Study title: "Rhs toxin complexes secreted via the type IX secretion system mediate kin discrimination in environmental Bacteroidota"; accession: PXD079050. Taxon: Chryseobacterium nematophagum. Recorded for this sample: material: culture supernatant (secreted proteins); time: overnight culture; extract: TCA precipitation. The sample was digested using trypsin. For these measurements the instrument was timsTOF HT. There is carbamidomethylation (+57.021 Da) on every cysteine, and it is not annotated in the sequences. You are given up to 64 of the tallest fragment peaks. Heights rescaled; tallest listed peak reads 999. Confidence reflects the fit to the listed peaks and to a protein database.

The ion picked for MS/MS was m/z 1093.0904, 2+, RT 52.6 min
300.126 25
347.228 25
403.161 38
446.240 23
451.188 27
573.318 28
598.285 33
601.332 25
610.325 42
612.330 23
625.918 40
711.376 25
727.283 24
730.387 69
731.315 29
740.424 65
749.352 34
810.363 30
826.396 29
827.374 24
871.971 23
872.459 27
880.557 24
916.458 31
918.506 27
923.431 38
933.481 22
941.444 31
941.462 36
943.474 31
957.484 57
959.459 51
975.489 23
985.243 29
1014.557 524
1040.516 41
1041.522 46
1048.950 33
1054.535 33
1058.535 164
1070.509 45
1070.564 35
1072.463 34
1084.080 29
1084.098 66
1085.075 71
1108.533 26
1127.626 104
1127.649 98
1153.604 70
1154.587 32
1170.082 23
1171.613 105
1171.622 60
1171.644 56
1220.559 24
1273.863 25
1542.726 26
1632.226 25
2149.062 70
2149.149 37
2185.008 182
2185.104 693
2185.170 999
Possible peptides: {"ITIDGQTTEVLPGTSILEAAR": 0.90}
Mods: none; Formula: C94H161N25O34; Precursor mass error: +1.1 ppm; Explained intensity: 46%; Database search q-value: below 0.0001; Observed mass: 2184.166 Da
Matched peaks:
  446.240 y4+
  610.325 b6-H2O+
  711.376 b7-H2O+
  871.971 y17++
  941.462 b9-H2O+
  959.459 b9+
  1014.557 y10+
  1040.516 b10-H2O+
  1041.522 b10-NH3+
  1058.535 b10+
  1084.080 parent-H2O++
  1127.649 y11+
  1153.604 b11-H2O+
  1154.587 b11-NH3+
  1171.622 b11+
  2185.170 parent+